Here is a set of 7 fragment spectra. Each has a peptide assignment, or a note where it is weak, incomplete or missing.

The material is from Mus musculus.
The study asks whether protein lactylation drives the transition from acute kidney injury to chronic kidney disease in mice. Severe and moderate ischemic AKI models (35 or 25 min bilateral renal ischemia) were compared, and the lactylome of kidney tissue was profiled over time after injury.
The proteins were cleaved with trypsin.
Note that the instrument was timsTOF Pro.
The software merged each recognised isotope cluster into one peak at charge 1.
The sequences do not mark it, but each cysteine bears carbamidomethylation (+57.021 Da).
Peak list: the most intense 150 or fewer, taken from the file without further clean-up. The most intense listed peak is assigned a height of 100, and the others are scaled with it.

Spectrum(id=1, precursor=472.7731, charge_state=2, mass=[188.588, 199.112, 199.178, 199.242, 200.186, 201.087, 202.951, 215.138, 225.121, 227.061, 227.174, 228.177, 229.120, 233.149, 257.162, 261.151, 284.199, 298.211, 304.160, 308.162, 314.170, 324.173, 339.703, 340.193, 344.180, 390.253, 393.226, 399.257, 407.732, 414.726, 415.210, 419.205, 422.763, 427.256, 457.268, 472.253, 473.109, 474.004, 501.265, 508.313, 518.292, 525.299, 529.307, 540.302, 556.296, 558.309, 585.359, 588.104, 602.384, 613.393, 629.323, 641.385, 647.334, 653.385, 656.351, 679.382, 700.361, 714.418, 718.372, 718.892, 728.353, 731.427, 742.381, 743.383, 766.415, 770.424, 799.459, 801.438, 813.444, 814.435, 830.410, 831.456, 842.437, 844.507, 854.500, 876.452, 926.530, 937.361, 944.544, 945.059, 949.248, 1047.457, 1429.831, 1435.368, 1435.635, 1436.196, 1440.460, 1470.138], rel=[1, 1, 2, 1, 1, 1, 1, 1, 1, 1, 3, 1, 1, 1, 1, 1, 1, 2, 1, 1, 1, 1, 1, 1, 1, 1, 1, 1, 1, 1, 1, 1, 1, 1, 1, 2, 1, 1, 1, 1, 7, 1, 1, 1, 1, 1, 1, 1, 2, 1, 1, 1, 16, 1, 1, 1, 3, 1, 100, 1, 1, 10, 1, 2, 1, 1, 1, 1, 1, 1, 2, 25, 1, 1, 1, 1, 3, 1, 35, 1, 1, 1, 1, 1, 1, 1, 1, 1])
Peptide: LLAEK[hydroxyisobutyryl]ER
Posterior probability: 90%
Explained intensity: 86%
Interpreted peaks:
a2: 199.178
internal-AE: 201.087
b2: 227.174
b2+i: 228.177
b3: 298.211
y2: 304.160
internal-LAE: 314.170
y4²⁺: 324.173
internal-EK[hydroxyisobutyryl]: 344.180
a4: 399.257
b4: 427.256
y3-NH3: 501.265
y3: 518.292
a5: 613.393
y4-H2O: 629.323
b5: 641.385
y4: 647.334
y5-H2O: 700.361
y5: 718.372
b6: 770.424
y6-H2O: 813.444
y6-NH3: 814.435
y6: 831.456
prec: 944.544

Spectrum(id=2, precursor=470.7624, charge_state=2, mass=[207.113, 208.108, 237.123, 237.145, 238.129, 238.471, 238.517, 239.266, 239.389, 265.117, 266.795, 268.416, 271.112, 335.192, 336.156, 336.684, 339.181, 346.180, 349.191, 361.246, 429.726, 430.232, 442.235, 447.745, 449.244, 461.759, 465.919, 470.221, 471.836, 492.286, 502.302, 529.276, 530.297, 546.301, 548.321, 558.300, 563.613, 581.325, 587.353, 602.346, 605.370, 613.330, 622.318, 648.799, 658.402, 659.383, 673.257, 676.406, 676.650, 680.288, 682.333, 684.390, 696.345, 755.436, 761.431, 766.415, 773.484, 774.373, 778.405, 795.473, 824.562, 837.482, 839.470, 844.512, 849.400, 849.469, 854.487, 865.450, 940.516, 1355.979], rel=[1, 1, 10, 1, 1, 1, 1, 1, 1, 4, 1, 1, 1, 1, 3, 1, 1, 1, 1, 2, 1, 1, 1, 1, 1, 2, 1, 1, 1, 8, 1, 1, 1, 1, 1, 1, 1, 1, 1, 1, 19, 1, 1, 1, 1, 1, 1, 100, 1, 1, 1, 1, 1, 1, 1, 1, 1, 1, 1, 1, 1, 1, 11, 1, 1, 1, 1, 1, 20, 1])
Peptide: TYALMK[hydroxyisobutyryl]K
Posterior probability: 85%
Explained intensity: 85%
Interpreted peaks:
a2: 237.123
a2+i: 238.129
b2: 265.117
b3: 336.156
internal-MK[hydroxyisobutyryl]: 346.180
y2: 361.246
b4: 449.244
prec-H2O²⁺: 461.759
y3: 492.286
internal-ALMK[hydroxyisobutyryl]: 530.297
y4: 605.370
y5-NH3: 659.383
y5: 676.406
y6: 839.470
prec: 940.516

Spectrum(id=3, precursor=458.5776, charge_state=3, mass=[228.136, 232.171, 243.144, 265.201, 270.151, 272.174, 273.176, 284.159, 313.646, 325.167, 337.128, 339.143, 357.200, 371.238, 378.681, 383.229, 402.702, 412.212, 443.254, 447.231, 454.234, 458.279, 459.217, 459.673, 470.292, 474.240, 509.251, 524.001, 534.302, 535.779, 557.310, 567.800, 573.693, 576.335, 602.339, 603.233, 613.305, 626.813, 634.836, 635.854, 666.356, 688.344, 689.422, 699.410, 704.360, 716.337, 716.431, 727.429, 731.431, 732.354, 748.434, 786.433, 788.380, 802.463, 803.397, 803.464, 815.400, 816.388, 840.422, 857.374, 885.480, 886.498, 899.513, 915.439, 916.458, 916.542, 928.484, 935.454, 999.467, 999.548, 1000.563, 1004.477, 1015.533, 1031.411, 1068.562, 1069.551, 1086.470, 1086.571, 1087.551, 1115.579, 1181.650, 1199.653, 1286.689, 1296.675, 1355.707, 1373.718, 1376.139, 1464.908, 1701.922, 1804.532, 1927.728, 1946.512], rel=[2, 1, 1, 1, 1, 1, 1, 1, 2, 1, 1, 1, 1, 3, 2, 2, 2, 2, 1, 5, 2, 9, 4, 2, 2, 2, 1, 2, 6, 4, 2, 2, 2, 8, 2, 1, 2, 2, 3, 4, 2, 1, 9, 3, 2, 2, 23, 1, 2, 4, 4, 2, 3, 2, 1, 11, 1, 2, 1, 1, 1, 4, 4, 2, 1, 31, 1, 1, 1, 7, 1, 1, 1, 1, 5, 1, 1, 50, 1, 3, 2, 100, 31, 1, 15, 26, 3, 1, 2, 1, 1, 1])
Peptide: SSLSNHK[hydroxyisobutyryl]YVPR
Posterior probability: 90%
Explained intensity: 52%
Termini: one end was not made by the enzyme
Interpreted peaks:
y2: 272.174
b6²⁺: 313.646
internal-SNH: 339.143
y3: 371.238
y6²⁺: 443.254
y4: 534.302
y10-H2O²⁺: 634.836
y5: 748.434
b7: 840.422
y6: 885.480
y7: 999.548
y8-H2O: 1068.562
y8-NH3: 1069.551
y8: 1086.571
y9-H2O: 1181.650
y9: 1199.653
y10: 1286.689
prec: 1373.718

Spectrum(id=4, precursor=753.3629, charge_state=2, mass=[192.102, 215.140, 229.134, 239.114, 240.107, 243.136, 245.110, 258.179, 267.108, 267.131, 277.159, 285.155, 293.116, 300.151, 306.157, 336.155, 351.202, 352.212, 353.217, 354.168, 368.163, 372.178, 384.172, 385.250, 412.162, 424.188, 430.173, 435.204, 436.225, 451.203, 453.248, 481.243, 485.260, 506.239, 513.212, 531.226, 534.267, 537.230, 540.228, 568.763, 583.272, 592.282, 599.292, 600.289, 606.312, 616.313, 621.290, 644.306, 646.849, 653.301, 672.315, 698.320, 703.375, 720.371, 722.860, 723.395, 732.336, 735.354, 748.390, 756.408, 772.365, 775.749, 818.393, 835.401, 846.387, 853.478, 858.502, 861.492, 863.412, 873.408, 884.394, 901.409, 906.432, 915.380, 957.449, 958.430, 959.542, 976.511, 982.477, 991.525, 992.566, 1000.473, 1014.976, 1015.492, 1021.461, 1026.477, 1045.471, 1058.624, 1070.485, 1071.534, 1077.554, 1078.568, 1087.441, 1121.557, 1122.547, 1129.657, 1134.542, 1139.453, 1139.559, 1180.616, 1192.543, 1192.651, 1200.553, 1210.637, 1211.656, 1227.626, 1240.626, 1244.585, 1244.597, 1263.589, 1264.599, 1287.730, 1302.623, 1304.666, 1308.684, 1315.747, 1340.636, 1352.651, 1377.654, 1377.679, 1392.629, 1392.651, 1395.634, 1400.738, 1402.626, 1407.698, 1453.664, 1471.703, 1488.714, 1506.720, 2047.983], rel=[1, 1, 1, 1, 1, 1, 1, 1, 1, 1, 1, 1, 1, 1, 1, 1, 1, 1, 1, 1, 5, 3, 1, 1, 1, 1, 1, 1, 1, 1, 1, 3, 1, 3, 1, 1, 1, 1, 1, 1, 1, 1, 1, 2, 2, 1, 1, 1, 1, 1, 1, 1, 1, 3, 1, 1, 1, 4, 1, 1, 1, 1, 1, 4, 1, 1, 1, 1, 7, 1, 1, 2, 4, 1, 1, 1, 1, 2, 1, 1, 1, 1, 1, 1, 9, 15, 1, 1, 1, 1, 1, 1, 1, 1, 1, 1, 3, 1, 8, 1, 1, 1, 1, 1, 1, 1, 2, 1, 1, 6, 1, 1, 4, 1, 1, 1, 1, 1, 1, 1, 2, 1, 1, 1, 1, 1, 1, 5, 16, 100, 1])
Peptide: LEELDADK[hydroxyisobutyryl]AEMR
Posterior probability: 90%
Explained intensity: 17%
Interpreted peaks:
a2: 215.140
b2: 243.136
y2: 306.157
b3-H2O: 354.168
b3: 372.178
y3: 435.204
b4: 485.260
y4: 506.239
b5: 600.289
y5: 720.371
y6: 835.401
y7: 906.432
b8-H2O: 982.477
y8: 1021.461
y9: 1134.542
b10: 1200.553
y10: 1263.589
y10+i: 1264.599
y11: 1392.629

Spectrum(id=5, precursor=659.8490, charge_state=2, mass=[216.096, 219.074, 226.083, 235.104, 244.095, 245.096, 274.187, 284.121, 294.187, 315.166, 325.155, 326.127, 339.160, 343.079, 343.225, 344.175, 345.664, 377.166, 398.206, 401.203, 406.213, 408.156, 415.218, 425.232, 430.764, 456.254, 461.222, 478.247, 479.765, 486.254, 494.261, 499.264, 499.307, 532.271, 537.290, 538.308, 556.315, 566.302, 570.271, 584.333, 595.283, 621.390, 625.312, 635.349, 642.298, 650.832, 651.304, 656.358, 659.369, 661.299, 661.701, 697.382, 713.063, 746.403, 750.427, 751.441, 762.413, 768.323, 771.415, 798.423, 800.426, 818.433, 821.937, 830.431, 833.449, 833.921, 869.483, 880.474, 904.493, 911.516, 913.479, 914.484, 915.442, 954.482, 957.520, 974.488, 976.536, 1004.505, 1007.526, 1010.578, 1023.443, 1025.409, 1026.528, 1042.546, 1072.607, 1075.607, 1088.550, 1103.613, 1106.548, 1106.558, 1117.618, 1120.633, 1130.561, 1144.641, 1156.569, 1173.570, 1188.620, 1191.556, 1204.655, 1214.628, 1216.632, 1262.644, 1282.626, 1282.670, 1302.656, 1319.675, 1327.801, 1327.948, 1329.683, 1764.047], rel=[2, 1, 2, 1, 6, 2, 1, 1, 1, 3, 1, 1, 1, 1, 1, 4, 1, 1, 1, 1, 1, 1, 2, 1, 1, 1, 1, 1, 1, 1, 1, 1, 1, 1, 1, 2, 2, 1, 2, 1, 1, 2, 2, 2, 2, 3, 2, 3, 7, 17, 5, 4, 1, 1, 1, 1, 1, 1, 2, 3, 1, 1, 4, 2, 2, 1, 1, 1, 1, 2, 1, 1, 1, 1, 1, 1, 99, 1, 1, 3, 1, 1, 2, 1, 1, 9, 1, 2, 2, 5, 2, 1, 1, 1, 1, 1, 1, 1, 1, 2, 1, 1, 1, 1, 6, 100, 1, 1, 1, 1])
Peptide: NEVPEEK[hydroxyisobutyryl]LFK
Posterior probability: 15%
Alternative assignments: NEVPEEKLFK[hydroxyisobutyryl], probability 10%
Same sequence; the site is what is uncertain.
Interpreted peaks (top candidate):
a2: 216.096
b2-H2O: 226.083
b2: 244.095
y2: 294.187
a3: 315.166
b3-H2O: 325.155
y7-H2O²⁺: 479.765
y8²⁺: 538.308
y4: 621.390
prec-H2O²⁺: 650.832
y5: 750.427
internal-PEEK[hydroxyisobutyryl]LF: 830.431
y7: 976.536
b8-H2O: 1007.526
y8: 1075.607
y9: 1204.655

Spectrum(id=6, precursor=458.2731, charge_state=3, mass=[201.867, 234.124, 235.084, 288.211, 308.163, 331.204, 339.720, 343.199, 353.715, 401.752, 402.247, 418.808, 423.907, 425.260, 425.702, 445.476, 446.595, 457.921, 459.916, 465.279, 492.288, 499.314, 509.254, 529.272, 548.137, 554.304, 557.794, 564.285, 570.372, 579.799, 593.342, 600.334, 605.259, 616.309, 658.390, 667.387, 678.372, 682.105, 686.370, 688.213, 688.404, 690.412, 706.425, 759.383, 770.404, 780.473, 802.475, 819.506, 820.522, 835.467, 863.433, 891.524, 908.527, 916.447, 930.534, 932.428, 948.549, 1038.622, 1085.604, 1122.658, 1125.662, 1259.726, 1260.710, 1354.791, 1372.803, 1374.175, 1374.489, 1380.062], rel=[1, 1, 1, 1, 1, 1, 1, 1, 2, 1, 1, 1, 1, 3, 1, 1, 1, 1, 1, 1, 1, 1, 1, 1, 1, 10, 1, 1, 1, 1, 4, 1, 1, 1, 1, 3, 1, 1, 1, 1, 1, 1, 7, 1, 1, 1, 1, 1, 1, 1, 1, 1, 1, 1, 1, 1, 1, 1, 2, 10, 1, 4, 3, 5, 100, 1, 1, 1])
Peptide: LHK[hydroxyisobutyryl]QLIEHLR
Posterior probability: 85%
Explained intensity: 82%
Interpreted peaks:
b5²⁺: 353.715
y3: 425.260
b3: 465.279
y4: 554.304
b4: 593.342
y5: 667.387
b5-H2O: 688.404
b5: 706.425
y6: 780.473
b6-NH3: 802.475
b6: 819.506
y7: 908.527
b7-H2O: 930.534
b7: 948.549
b8: 1085.604
y8: 1122.658
y9: 1259.726
prec: 1372.803

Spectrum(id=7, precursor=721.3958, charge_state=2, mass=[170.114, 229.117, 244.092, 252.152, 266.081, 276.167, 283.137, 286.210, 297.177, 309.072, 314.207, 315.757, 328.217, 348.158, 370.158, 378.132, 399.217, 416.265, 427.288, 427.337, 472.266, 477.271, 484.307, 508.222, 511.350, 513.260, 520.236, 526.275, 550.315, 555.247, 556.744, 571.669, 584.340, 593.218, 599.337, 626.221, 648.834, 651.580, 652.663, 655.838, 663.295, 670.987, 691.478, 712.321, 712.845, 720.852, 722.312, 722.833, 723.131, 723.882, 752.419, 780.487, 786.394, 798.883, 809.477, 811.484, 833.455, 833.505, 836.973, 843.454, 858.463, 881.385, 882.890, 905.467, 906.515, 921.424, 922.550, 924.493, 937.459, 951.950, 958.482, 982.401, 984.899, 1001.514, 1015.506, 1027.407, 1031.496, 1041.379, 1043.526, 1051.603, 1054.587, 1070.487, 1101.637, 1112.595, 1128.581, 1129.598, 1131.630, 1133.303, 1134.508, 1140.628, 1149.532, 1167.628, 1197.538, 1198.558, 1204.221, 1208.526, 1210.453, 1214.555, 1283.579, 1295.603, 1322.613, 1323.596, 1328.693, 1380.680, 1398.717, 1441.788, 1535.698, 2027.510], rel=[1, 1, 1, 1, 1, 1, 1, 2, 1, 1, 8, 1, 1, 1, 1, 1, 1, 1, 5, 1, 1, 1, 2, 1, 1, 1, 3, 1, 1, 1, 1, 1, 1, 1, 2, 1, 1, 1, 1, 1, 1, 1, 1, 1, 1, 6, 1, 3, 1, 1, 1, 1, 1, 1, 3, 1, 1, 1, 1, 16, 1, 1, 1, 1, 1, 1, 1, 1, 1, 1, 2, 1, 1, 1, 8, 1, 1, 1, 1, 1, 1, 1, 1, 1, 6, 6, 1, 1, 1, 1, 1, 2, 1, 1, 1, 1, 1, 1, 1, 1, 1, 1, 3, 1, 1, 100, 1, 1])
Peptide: IK[Lactyl]LGDPLLEDTR
Posterior probability: 90%
Explained intensity: 67%
Interpreted peaks:
y2: 276.167
a2: 286.210
b2-NH3: 297.177
b2: 314.207
b3: 427.288
b4: 484.307
y4: 520.236
b5: 599.337
y11-H2O²⁺: 655.838
b7: 809.477
y7: 843.454
b8: 922.550
y8: 958.482
y9: 1015.506
b9: 1051.603
y10: 1128.581
y11: 1328.693
prec: 1441.788